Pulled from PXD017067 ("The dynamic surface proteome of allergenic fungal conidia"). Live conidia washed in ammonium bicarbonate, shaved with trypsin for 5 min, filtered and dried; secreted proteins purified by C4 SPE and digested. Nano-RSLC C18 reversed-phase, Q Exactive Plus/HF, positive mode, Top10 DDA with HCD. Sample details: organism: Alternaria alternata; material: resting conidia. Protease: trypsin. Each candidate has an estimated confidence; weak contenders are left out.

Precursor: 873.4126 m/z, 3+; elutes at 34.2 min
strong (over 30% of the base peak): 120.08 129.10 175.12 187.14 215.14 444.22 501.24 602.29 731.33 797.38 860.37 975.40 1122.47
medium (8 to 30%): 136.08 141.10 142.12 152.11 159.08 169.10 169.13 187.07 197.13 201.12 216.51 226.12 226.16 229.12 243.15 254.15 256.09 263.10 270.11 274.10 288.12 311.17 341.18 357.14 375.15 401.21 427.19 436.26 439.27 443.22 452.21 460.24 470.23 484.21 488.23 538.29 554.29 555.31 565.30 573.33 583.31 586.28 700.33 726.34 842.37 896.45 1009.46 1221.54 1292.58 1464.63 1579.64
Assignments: y1 175.12, y4 444.22, y5 501.24, y6 602.29, y7 731.33, y8 860.37, y9 975.40, y10 1122.47, y11 1221.54, y12 1292.58, y14 1464.63, y15 1579.64, y19(2+) 1009.46, b2 215.14, b4 401.21, b5 488.23, y4-NH3 427.19, y5-NH3 484.21, y8-H2O 842.37, b2-H2O 197.13, b3-H2O 254.15, b5-H2O 470.23, b6-H2O 583.31, a2 187.14, a5 460.24, int(TG) 159.08, int(GE) 187.07, int(SL) 201.12, int(NK) 243.15, int(GES-H2O) 256.09, int(FD) 263.10, int(PGD) 270.11, int(GES) 274.10, int(TGE) 288.12, int(PVN) 311.17, int(TGES) 375.15, int(PVNK) 439.27, int(PVNKD) 554.29, immonium F 120.08
Possible peptides:
1. LTGESLPVNKDGDAVFDEETGPGDR (prob. 0.99)
Modifications: none; Calculated monoisotopic mass: 2617.2144 Da; Error: +0.6 ppm; Matched intensity: 74%; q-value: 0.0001; Protein: P-type Na(+) transporter (AA0117_g2571, A0A177DSE0); Protein positions: 186-210; Precursor neutral mass: 2617.216 Da; Specificity: one end was not made by the enzyme; Residues whose order the peaks leave open: L1-T2, G3-E4, P7-K10, G12-D13, P22-D24